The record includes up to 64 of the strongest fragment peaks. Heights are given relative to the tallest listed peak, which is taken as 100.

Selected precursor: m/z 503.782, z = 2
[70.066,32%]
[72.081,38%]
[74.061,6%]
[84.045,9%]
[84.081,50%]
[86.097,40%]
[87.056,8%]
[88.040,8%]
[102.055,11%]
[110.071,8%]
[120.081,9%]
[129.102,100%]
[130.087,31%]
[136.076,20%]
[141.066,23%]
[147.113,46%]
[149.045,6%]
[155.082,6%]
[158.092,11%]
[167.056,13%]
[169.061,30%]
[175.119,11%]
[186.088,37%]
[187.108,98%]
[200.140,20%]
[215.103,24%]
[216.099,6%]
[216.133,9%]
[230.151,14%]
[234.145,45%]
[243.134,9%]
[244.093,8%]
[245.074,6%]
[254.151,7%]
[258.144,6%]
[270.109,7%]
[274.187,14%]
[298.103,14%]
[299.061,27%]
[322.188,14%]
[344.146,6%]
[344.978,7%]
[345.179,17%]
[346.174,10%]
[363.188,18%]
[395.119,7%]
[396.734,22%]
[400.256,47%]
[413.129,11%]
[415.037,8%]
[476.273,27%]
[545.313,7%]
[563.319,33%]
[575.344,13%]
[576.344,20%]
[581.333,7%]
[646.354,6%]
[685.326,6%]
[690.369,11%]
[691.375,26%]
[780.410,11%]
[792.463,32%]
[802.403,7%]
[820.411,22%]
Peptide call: DVTKYPGVK, 0.99
Calculated mass: 1005.5495 Da | Cleavages seen: 4 of 8 | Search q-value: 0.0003 | Protein's organism: Segatella baroniae
Fragment matches: y1 at 147.113 | y4 at 400.256 | y5 at 563.319 | y7 at 792.463 | y7(2+) at 396.734 | b2 at 215.103 | y1-H2O at 129.102 | y1-NH3 at 130.087 | a1 at 88.040 | a2 at 187.108 | int PGV at 254.151 | P immonium at 70.066 | V immonium at 72.081 | T immonium at 74.061 | K-NH3 immonium at 84.081 | Y immonium at 136.076
Probable co-eluting peptide: ANEDVLESK [z=2] - b2 at 186.088 | y2 at 234.145 | y3 at 363.188 | y4 at 476.273 | y5 at 575.344 | y6 at 690.369

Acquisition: Origin (species): Segatella baroniae B14. Sample conditions: strain: B14; material: cells; medium: M2-B. The sample was digested using trypsin. Mass spectrometer Q Exactive HF, fragmentation HCD.